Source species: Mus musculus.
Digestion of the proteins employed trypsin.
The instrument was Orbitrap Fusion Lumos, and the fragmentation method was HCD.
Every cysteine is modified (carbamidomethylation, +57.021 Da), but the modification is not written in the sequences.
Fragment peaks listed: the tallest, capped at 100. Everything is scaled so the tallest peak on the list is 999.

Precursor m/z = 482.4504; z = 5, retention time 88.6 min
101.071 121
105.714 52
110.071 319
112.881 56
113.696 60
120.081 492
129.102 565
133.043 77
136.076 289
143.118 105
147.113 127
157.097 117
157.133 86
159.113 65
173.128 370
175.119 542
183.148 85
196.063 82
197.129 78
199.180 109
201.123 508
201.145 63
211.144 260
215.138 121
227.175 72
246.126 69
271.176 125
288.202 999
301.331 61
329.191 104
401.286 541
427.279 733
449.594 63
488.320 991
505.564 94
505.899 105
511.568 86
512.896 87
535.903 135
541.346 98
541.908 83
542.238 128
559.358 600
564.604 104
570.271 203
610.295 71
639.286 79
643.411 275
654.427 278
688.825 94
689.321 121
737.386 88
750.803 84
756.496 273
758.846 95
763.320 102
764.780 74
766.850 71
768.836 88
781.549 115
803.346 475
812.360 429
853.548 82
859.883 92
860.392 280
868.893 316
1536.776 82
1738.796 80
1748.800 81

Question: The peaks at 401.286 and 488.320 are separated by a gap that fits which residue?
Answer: Between the peaks lies a gap of 87.034, matching serine (S), for which the residue mass is 87.032.

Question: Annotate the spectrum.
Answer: 110.07 imm(H), 129.10 a2, 133.04 imm(C(cam)), 157.10 b2, 173.13 internal-SI-CO, 175.12 y1, 199.18 internal-IL-CO, 201.12 internal-SI, 201.15 y3(2+), 227.18 internal-IL, 271.18 y2-NH3, 288.20 y2, 401.29 y3, 488.32 y4, 512.90 b13(3+), 541.35 y5-H2O, 541.91 b14(3+), 542.24 b14(3+) 13C, 559.36 y5, 639.29 b11(2+), 654.43 y6-H2O, 688.83 b12(2+), 689.32 b12(2+) 13C, 768.84 b13(2+), 803.35 b14-H2O(2+), 812.36 b14(2+), 859.88 b15-H2O(2+), 860.39 b15-NH3(2+), 868.89 b15(2+)

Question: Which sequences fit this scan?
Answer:
  VGTTEKEHEEHVCSILASLLR [very strong]

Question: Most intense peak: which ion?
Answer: m/z 288.202 = y2; the last 2 residues (LR), charge 1+.

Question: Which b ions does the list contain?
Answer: b2, b11, b12, b13, b14 and b15.

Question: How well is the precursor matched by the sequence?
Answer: The calculated m/z equals 482.4506; accordingly, the error equals -0.4 ppm.

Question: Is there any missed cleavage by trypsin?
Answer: n = 1; after K6.